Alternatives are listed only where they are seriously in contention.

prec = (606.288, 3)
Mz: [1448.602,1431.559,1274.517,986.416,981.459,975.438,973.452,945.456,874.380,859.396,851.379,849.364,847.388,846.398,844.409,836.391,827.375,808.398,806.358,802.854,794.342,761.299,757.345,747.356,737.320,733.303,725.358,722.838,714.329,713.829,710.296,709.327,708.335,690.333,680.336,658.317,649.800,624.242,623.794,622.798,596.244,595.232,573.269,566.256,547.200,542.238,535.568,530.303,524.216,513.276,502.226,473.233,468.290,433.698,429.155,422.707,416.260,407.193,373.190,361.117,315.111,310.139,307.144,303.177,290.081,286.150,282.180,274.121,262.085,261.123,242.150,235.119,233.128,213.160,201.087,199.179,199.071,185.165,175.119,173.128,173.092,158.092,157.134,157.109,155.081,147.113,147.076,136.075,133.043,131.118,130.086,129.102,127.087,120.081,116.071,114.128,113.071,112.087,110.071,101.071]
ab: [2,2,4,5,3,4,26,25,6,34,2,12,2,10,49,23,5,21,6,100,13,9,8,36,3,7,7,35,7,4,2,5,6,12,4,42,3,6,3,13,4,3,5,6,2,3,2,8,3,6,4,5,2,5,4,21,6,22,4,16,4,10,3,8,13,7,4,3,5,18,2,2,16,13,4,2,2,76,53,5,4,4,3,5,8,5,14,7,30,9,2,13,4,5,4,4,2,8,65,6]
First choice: no reliable match

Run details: Sample species: Mus musculus. Peptides were generated by digestion with trypsin. Fragmentation: HCD; instrument: Q Exactive HF.